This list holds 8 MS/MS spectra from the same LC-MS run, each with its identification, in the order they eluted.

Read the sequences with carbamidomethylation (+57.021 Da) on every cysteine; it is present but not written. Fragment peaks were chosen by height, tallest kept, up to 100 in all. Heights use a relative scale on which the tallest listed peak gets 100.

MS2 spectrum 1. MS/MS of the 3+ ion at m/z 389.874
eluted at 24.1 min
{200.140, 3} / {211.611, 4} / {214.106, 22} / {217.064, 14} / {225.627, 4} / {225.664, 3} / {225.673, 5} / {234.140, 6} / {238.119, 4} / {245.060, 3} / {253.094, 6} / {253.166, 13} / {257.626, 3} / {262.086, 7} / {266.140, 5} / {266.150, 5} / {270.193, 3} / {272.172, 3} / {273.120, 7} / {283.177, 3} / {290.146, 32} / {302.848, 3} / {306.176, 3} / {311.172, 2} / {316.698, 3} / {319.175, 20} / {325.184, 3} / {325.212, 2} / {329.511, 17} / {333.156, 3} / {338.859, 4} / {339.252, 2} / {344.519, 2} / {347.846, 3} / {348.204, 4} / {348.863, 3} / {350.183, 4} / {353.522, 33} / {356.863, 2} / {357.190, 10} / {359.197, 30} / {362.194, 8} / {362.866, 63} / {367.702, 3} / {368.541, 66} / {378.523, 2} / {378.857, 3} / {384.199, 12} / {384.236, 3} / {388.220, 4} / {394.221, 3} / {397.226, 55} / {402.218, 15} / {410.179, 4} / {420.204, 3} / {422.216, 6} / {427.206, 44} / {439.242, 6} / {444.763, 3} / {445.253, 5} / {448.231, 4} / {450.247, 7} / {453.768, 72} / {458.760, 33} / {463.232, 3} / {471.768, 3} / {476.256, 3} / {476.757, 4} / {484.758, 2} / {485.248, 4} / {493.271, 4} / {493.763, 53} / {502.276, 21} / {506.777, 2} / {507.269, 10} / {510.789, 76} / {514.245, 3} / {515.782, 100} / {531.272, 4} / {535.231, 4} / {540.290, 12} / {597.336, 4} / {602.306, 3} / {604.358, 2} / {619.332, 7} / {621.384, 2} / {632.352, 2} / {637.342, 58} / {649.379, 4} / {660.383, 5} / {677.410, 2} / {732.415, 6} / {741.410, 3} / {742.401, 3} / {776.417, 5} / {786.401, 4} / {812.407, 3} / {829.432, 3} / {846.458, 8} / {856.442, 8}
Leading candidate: M(ox)NIRPLHDR
Estimated confidence: 99%
Intensity explained: 49%
Bonds covered: 7 of 8
Observed mass: 1166.600 Da
Matched peaks: 290.146: y2, 427.206: y3, 214.106: y3²⁺, 540.290: y4, 637.342: y5, 319.175: y5²⁺, 397.226: y6²⁺, 453.768: y7²⁺, 302.848: y7³⁺, 510.789: y8²⁺, 262.086: b2, 531.272: b4, 266.140: b4²⁺, 741.410: b6, 273.120: y2-NH3, 410.179: y3-NH3, 619.332: y5-H2O, 776.417: y6-NH3, 388.220: y6-H2O²⁺, 444.763: y7-H2O²⁺, 445.253: y7-NH3²⁺, 502.276: y8-NH3²⁺, 245.060: b2-NH3, 311.172: b3-CH4SO, 514.245: b4-NH3, 257.626: b4-NH3²⁺, 677.410: b6-CH4SO, 368.541: precursor-CH4SO³⁺, 384.199: precursor-NH3³⁺, 253.094: HD internal, 270.193: IR internal, 348.204: PLH internal, 384.236: NIR internal, 463.232: PLHD internal

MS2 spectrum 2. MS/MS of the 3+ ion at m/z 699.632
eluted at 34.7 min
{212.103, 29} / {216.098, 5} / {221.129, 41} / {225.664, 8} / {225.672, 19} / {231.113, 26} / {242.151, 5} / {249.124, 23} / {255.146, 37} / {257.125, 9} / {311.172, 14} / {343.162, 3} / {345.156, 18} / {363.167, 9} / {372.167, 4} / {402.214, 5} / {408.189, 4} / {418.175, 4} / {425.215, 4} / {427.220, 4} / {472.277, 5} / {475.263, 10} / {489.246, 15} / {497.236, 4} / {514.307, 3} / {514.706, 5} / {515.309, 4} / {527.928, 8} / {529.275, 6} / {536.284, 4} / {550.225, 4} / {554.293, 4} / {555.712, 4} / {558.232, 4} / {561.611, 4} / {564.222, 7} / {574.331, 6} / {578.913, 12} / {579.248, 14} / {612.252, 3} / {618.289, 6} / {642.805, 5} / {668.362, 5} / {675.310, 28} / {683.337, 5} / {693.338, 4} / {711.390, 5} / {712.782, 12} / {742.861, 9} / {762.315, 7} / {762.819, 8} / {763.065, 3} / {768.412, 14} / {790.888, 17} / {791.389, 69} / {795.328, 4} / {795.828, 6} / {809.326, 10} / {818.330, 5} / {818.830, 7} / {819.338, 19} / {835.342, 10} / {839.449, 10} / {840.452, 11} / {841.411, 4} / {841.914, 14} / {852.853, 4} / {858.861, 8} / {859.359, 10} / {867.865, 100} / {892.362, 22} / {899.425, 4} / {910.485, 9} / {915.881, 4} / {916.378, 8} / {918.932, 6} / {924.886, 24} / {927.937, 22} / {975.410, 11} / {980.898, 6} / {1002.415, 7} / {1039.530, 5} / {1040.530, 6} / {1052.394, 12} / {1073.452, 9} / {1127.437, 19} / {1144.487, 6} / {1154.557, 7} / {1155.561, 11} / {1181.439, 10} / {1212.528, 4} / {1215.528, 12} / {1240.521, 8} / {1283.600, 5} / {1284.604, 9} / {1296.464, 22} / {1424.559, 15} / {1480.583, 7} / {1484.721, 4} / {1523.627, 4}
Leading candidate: FTNPNVKDECGCGESFHV
Estimated confidence: 99%
Intensity explained: 56%
Bonds covered: 16 of 17
Observed mass: 2095.874 Da
Matched peaks: 255.146: y2, 402.214: y3, 489.246: y4, 618.289: y5, 675.310: y6, 835.342: y7, 418.175: y7²⁺, 892.362: y8, 1052.394: y9, 1181.439: y10, 1296.464: y11, 1424.559: y12, 712.782: y12²⁺, 1523.627: y13, 762.315: y13²⁺, 819.338: y14²⁺, 867.865: y15²⁺, 578.913: y15³⁺, 924.886: y16²⁺, 975.410: y17²⁺, 249.124: b2, 363.167: b3, 858.861: y15-H2O²⁺, 859.359: y15-NH3²⁺, 915.881: y16-H2O²⁺, 916.378: y16-NH3²⁺, 231.113: b2-H2O, 345.156: b3-H2O, 899.425: b8-NH3, 795.828: b14-H2O²⁺, 221.129: a2, 212.103: NP internal, 216.098: TN internal, 311.172: PNV internal, 372.167: SFH internal, 425.215: NPNV internal, 554.293: PNVKD internal, 683.337: PNVKDE internal, 579.248: y15³⁺ iso1, 762.819: y13²⁺ iso1

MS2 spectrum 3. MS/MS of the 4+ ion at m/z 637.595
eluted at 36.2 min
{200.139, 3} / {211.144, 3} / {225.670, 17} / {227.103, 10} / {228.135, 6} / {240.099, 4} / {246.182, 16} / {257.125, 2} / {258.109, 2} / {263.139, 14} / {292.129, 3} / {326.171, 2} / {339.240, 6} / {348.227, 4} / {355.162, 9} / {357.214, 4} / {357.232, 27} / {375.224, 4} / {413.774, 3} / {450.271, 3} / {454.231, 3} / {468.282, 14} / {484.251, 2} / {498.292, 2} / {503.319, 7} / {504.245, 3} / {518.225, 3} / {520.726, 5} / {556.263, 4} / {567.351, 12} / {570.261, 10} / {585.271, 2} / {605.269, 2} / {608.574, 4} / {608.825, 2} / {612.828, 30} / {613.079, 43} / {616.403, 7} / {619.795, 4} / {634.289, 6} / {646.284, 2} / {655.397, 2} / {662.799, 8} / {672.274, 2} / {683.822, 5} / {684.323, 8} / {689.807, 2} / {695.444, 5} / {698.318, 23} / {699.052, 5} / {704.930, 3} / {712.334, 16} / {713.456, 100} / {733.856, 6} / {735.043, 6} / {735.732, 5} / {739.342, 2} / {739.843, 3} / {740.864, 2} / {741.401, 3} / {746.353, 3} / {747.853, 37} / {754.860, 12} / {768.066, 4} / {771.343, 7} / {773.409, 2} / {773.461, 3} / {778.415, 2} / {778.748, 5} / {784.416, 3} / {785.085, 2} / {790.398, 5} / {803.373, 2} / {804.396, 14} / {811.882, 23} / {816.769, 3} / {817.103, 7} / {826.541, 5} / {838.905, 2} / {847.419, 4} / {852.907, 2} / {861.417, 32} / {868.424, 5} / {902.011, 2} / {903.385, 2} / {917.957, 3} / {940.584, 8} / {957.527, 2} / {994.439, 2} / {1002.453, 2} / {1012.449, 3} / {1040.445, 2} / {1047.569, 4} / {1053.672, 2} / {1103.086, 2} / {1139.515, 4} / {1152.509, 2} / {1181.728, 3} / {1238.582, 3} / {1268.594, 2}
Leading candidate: VPEQYQQEHVQGAINIPLKEVK
Estimated confidence: 99%
Intensity explained: 72%
Bonds covered: 18 of 21
Observed mass: 2546.351 Da
Matched peaks: 246.182: y2, 375.224: y3, 503.319: y4, 616.403: y5, 713.456: y6, 357.232: y6²⁺, 826.541: y7, 413.774: y7²⁺, 940.584: y8, 1053.672: y9, 1181.728: y11, 655.397: y12²⁺, 704.930: y13²⁺, 773.461: y14²⁺, 902.011: y16²⁺, 1047.569: y18²⁺, 741.401: y19³⁺, 784.416: y20³⁺, 816.769: y21³⁺, 612.828: y21⁴⁺, 326.171: b3, 454.231: b4, 1002.453: b8, 1139.515: b9, 570.261: b9²⁺, 1238.582: b10, 619.795: b10²⁺, 683.822: b11²⁺, 712.334: b12²⁺, 747.853: b13²⁺, 804.396: b14²⁺, 861.417: b15²⁺, 917.957: b16²⁺, 768.066: b20³⁺, 357.214: y3-H2O, 695.444: y6-H2O, 348.227: y6-H2O²⁺, 957.527: y17-NH3²⁺, 1103.086: y19-NH3²⁺, 739.342: b13-NH3²⁺, 852.907: b15-NH3²⁺, 200.139: VQ-CO internal, 211.144: IP internal, 227.103: PE internal, 228.135: VQ internal, 240.099: EQ-H2O internal, 257.125: QQ internal, 258.109: EQ internal, 292.129: QY internal, 339.240: PLK internal, 355.162: PEQ internal, 468.282: PLKE internal, 518.225: PEQY internal, 567.351: PLKEV internal, 646.284: PEQYQ internal, 613.079: y21⁴⁺ iso1, 684.323: b11²⁺ iso1, 739.843: b13-NH3²⁺ iso1, 817.103: y21³⁺ iso1

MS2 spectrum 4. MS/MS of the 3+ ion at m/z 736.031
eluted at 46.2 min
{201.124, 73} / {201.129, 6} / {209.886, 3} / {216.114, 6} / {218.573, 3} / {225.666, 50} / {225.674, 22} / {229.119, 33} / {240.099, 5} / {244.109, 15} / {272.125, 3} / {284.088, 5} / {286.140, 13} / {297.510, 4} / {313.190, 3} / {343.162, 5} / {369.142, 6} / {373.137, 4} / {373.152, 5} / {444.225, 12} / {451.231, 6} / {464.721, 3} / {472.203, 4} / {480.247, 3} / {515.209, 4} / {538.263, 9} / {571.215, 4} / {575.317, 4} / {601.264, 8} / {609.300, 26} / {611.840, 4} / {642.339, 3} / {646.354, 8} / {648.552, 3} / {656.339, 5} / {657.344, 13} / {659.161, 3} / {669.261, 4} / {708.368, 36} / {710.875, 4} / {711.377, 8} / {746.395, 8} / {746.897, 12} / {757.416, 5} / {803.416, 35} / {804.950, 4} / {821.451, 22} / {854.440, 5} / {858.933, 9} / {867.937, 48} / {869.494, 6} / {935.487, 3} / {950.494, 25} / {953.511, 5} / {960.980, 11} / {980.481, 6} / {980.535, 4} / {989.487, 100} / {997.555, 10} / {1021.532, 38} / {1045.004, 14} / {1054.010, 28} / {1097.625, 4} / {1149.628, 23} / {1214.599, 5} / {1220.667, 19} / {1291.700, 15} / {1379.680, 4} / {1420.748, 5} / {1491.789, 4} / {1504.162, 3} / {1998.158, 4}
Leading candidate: VEGWENAEAAKAEIVASFER
Estimated confidence: 99%
Intensity explained: 74%
Bonds covered: 17 of 19
Observed mass: 2205.071 Da
Matched peaks: 451.231: y3, 538.263: y4, 609.300: y5, 708.368: y6, 821.451: y7, 950.494: y8, 1021.532: y9, 1149.628: y10, 575.317: y10²⁺, 1220.667: y11, 1291.700: y12, 646.354: y12²⁺, 1420.748: y13, 710.875: y13²⁺, 1491.789: y14, 746.395: y14²⁺, 803.416: y15²⁺, 867.937: y16²⁺, 960.980: y17²⁺, 989.487: y18²⁺, 1054.010: y19²⁺, 229.119: b2, 286.140: b3, 601.264: b5, 858.933: y16-H2O²⁺, 980.481: y18-H2O²⁺, 1045.004: y19-H2O²⁺, 201.124: a2, 216.114: GW-CO internal, 244.109: GW internal, 272.125: AEA internal, 343.162: AEAA internal, 373.152: EGW internal, 746.897: y14²⁺ iso1

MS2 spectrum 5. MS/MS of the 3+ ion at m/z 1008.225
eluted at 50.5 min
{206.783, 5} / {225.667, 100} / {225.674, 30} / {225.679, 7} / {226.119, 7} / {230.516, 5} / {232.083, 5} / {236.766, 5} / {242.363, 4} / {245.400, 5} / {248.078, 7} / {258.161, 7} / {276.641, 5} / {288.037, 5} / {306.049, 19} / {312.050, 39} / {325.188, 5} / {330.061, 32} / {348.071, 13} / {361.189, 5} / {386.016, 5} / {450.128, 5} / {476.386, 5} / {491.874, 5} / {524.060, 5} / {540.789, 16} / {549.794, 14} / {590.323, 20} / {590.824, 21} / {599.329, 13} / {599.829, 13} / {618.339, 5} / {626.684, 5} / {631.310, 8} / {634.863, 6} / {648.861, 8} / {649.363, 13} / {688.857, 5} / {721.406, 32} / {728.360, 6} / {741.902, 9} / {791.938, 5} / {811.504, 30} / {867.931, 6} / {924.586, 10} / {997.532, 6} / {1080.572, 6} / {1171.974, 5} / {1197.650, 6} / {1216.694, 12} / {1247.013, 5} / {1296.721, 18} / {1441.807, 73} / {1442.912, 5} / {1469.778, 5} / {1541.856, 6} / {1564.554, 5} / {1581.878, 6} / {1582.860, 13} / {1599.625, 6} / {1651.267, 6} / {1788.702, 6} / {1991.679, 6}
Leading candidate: IGQVKDENITVVWVPGAYELPLAAGALAK
Estimated confidence: 90%
Intensity explained: 45%
Bonds covered: 9 of 28
Observed mass: 3021.653 Da
Matched peaks: 811.504: y9, 924.586: y10, 1216.694: y12, 1441.807: y15, 721.406: y15²⁺, 997.532: b9, 549.794: b10²⁺, 1197.650: b11, 599.329: b11²⁺, 1296.721: b12, 648.861: b12²⁺, 741.902: b13²⁺, 1581.878: b14, 1080.572: b10-H2O, 540.789: b10-H2O²⁺, 590.323: b11-H2O²⁺, 226.119: PGA internal, 325.188: VPGA internal, 631.310: PGAYEL internal, 590.824: b11-H2O²⁺ iso1, 599.829: b11²⁺ iso1, 649.363: b12²⁺ iso1

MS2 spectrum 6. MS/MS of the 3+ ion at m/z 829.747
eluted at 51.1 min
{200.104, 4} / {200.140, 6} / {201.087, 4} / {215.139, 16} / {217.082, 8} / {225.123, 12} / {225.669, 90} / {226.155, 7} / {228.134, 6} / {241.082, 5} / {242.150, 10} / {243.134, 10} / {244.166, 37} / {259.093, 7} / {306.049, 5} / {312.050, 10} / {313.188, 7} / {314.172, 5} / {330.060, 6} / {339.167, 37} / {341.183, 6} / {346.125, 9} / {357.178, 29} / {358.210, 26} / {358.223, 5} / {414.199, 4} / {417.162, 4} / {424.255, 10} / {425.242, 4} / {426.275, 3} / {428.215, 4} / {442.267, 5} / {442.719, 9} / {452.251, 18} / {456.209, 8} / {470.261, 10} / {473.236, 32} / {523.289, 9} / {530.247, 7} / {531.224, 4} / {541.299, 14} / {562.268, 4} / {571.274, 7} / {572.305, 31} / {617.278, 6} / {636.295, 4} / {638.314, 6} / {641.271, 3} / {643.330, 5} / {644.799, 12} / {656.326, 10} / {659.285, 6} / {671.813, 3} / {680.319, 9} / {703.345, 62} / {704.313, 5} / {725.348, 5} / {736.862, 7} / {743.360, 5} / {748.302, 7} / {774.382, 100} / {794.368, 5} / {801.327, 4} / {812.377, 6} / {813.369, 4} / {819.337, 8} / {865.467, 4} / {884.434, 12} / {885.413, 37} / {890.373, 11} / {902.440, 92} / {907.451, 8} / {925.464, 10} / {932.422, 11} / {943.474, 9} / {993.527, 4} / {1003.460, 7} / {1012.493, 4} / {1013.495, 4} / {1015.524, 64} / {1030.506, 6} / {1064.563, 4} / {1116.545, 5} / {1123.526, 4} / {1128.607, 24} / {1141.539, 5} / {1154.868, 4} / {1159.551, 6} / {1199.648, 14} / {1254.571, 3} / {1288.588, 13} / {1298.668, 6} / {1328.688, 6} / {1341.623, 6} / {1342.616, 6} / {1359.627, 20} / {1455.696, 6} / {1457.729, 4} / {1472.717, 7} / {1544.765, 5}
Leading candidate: ELNLADSSLSEEALIQAMVDNPK
Estimated confidence: 99%
Intensity explained: 76%
Bonds covered: 19 of 22
Observed mass: 2486.219 Da
Matched peaks: 244.166: y2, 358.210: y3, 473.236: y4, 572.305: y5, 703.345: y6, 774.382: y7, 902.440: y8, 1015.524: y9, 1128.607: y10, 1199.648: y11, 1328.688: y12, 1457.729: y13, 1544.765: y14, 243.134: b2, 357.178: b3, 470.261: b4, 541.299: b5, 656.326: b6, 743.360: b7, 943.474: b9, 1030.506: b10, 1159.551: b11, 1288.588: b12, 1359.627: b13, 1472.717: b14, 226.155: y2-H2O, 341.183: y3-NH3, 456.209: y4-NH3, 884.434: y8-H2O, 885.413: y8-NH3, 442.719: y8-H2O²⁺, 907.451: y17-H2O²⁺, 225.123: b2-H2O, 339.167: b3-H2O, 452.251: b4-H2O, 523.289: b5-H2O, 638.314: b6-H2O, 725.348: b7-H2O, 812.377: b8-H2O, 813.369: b8-NH3, 925.464: b9-H2O, 1012.493: b10-H2O, 1141.539: b11-H2O, 1341.623: b13-H2O, 1455.696: b14-NH3, 215.139: a2, 442.267: a4, 200.104: QA internal, 200.140: LN-CO internal, 201.087: EA internal, 217.082: SE internal, 228.134: LN internal, 241.082: EE-H2O internal, 242.150: IQ internal, 259.093: EE internal, 313.188: IQA internal, 314.172: EAL internal, 346.125: SEE internal, 414.199: NLAD internal, 417.162: SEEA internal, 426.275: ALIQ internal, 1013.495: b10-H2O iso1, 1342.616: b13-H2O iso1

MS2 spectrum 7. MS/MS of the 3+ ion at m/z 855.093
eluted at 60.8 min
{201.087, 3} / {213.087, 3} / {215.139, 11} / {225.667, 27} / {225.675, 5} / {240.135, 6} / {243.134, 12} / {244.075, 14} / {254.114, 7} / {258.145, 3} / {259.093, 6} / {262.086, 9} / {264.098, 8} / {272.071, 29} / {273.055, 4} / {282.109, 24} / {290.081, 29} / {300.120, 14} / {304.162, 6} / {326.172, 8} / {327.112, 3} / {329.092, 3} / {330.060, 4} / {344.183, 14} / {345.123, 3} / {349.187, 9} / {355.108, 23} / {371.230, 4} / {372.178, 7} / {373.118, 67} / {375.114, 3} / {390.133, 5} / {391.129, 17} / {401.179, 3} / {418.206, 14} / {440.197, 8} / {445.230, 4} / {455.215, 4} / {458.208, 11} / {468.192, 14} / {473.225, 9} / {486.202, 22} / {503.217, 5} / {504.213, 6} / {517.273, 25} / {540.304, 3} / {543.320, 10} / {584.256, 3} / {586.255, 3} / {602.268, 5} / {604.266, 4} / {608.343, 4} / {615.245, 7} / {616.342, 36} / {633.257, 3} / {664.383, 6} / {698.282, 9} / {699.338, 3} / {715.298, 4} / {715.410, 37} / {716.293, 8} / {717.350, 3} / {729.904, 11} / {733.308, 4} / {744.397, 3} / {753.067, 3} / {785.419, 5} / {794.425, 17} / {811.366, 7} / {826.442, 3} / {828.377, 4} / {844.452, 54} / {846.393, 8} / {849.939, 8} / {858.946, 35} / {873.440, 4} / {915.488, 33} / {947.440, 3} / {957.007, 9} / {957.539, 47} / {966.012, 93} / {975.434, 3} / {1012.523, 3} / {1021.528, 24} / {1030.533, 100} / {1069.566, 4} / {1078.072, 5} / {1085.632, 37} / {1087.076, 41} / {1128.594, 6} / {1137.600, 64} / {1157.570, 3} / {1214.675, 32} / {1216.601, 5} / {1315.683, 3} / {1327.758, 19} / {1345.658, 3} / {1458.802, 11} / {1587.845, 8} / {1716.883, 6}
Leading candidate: ECTLETLEEMLEKLEVVVNER
Estimated confidence: 99%
Intensity explained: 79%
Bonds covered: 18 of 20
Observed mass: 2562.257 Da
Matched peaks: 304.162: y2, 418.206: y3, 517.273: y4, 616.342: y5, 715.410: y6, 844.452: y7, 957.539: y8, 1085.632: y9, 543.320: y9²⁺, 1214.675: y10, 1327.758: y11, 664.383: y11²⁺, 1458.802: y12, 729.904: y12²⁺, 1587.845: y13, 794.425: y13²⁺, 1716.883: y14, 858.946: y14²⁺, 915.488: y15²⁺, 966.012: y16²⁺, 1030.533: y17²⁺, 1087.076: y18²⁺, 1137.600: y19²⁺, 290.081: b2, 391.129: b3, 504.213: b4, 633.257: b5, 401.179: y3-NH3, 826.442: y7-H2O, 785.419: y13-H2O²⁺, 849.939: y14-H2O²⁺, 957.007: y16-H2O²⁺, 1021.528: y17-H2O²⁺, 1078.072: y18-H2O²⁺, 1128.594: y19-H2O²⁺, 272.071: b2-H2O, 373.118: b3-H2O, 486.202: b4-H2O, 615.245: b5-H2O, 716.293: b6-H2O, 262.086: a2, 215.139: TL internal, 240.135: EK-H2O internal, 243.134: LE internal, 258.145: EK internal, 259.093: EE internal, 326.172: TLE-H2O internal, 344.183: TLE internal, 371.230: LEK internal, 372.178: LEE internal, 390.133: EEM internal, 445.230: TLET internal, 473.225: ETLE internal, 503.217: LEEM internal

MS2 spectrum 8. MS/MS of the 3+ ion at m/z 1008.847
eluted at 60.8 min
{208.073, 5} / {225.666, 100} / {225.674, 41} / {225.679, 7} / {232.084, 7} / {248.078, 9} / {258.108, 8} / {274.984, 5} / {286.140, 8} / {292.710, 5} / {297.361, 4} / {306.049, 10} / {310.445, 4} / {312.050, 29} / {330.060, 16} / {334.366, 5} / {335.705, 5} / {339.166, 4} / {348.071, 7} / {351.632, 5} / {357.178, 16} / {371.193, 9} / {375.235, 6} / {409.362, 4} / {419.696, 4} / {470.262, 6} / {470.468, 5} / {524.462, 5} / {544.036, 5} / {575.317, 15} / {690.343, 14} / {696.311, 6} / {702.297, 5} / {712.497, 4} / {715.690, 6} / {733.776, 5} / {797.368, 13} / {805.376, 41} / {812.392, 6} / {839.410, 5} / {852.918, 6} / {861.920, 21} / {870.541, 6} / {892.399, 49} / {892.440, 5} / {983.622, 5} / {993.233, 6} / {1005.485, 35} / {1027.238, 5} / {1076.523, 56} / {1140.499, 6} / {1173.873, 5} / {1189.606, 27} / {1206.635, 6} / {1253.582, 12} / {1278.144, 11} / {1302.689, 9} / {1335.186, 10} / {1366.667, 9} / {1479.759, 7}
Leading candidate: VDAAIEESVIAHMNELLIALSDDAELSR
Estimated confidence: 90%
Intensity explained: 48%
Bonds covered: 13 of 27
Observed mass: 3023.519 Da
Matched peaks: 375.235: y3, 575.317: y5, 690.343: y6, 805.376: y7, 892.399: y8, 1005.485: y9, 1076.523: y10, 1189.606: y11, 1302.689: y12, 1278.144: y23²⁺, 286.140: b3, 357.178: b4, 470.262: b5, 1366.667: b13, 861.920: b16²⁺, 339.166: b4-H2O, 797.368: b8-H2O, 852.918: b16-H2O²⁺, 258.108: DAA internal, 371.193: DAAI internal

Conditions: Enzyme: trypsin. How were the spectra acquired? On Orbitrap Exploris 480, using HCD.